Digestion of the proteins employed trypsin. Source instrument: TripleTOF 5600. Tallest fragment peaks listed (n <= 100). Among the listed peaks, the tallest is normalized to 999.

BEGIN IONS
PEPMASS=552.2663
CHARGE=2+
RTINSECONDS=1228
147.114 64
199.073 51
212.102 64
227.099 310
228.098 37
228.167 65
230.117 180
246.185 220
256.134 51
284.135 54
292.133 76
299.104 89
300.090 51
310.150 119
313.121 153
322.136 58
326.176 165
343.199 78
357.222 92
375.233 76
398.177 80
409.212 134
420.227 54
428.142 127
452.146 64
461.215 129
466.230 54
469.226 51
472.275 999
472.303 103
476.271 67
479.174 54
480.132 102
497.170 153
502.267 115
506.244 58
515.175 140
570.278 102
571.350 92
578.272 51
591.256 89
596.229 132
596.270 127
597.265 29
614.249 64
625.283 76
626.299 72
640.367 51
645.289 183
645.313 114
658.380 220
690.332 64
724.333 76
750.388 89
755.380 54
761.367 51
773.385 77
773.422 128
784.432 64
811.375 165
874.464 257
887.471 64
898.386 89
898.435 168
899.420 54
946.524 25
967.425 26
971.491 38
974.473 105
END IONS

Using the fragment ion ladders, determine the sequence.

The precursor at m/z 552.2663, charge 2+, has a neutral mass of 1102.518 Da.

Reading from the C-terminal end, the y series starts at water plus a proton (19.018):
y1 147.114: +128.096 = K
y2 246.185: +99.071 = V
y3 375.233: +129.048 = E
y4 472.275: +97.042 = P
y5 571.350: +99.075 = V
y6 658.380: +87.030 = S
y7 773.422: +115.042 = D
y8 887.471: +114.049 = N
Subtract the last y ion from the whole peptide (MH+): 216.05 = a stretch that the mass alone does not identify

What the steps support is [gap 216.05]NDSVPEVK; they leave the rest open.

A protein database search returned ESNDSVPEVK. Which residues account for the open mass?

216.05: ES, 216.075 by calculation
Total: 1102.514 Da calculated, 1102.518 Da from the precursor.

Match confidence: near certain
Ion assignments: 147.114: y1; 199.073: b2-H2O; 246.185: y2; 313.121: b3-H2O; 326.176: internal VPE; 357.222: y3-H2O; 375.233: y3; 428.142: b4-H2O; 472.275: y4; 515.175: b5-H2O; 571.350: y5; 614.249: b6-H2O; 640.367: y6-H2O; 658.380: y6; 755.380: y7-H2O; 773.422: y7; 887.471: y8; 974.473: y9